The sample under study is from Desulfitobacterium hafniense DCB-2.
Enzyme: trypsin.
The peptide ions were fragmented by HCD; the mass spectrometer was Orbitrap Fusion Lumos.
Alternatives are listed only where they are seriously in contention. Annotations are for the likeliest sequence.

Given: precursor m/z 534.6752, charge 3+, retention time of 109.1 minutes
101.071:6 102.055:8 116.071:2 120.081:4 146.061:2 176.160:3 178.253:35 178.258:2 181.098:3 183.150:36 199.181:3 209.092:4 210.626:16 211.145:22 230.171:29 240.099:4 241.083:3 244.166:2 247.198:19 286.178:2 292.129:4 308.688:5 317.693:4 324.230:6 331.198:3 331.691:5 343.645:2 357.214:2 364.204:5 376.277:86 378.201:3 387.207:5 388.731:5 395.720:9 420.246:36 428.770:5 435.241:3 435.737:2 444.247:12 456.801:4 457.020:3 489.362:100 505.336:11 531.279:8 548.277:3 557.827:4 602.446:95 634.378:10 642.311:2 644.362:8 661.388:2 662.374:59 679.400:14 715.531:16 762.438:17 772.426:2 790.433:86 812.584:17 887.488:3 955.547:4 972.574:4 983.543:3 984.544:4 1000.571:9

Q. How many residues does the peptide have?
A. The peptide has 9 residues.

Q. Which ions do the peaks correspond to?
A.
mz,ion
101.071,Q immonium
102.055,E immonium
183.150,int(PL-CO)
211.145,int(PL)
230.171,cleaved tag
324.230,int(PLL)
376.277,y1
420.246,b1
489.362,y2
505.336,a2
602.446,y3
634.378,a3
644.362,b3-H2O
662.374,b3
715.531,y4
762.438,a4
772.426,b4-H2O
790.433,b4
812.584,y5
887.488,b5
972.574,a6
983.543,b6-NH3
1000.571,b6

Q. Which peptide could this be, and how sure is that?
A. (+229.16)-W(+3.99)IEQPLLLK(+229.16)
Confidence: good

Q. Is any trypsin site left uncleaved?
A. Missed sites: 0.